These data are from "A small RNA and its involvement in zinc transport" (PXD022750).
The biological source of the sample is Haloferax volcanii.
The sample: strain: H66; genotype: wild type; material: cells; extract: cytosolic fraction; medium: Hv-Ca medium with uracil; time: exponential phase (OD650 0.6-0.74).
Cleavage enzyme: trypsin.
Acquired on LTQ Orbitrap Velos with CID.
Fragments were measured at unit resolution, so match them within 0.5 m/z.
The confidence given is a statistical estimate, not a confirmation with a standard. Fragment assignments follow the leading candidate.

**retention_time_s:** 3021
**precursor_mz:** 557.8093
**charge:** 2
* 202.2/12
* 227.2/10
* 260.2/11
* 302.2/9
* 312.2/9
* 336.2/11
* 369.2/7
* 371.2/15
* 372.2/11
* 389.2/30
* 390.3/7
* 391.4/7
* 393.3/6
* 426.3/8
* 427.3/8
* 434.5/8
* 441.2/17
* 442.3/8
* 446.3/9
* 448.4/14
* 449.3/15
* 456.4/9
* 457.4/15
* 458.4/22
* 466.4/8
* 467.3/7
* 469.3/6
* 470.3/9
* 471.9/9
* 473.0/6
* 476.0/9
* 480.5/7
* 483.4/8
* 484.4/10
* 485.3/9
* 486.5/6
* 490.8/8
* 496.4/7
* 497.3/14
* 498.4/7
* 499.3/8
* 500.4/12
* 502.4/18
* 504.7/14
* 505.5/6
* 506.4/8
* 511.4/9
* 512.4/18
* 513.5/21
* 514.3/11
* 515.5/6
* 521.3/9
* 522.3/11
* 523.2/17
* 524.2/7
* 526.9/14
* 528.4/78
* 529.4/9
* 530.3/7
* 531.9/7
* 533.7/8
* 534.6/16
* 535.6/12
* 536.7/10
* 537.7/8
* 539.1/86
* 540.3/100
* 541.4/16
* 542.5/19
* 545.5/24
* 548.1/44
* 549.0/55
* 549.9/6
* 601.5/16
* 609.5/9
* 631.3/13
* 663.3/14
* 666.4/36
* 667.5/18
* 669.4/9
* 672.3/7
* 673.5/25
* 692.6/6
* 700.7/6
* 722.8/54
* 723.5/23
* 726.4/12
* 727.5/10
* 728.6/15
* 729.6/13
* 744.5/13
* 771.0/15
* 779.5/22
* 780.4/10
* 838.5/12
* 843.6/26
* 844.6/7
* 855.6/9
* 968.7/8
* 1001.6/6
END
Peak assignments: 549.0 = precursor-H2O++ | 502.4 = y4 | 371.2 = b4 | 744.5 = y6 | 631.3 = y5 | 484.4 = b5 | 466.4 = b5-H2O | 369.2 = y3-H2O | 1001.6 = y9
Shortlist:
- IGAEIEDVIR, 0.90
Modified residues: none
Calculated mass: 1113.6030 Da
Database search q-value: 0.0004
Residues whose order the peaks leave open: G2-E4, D7-R10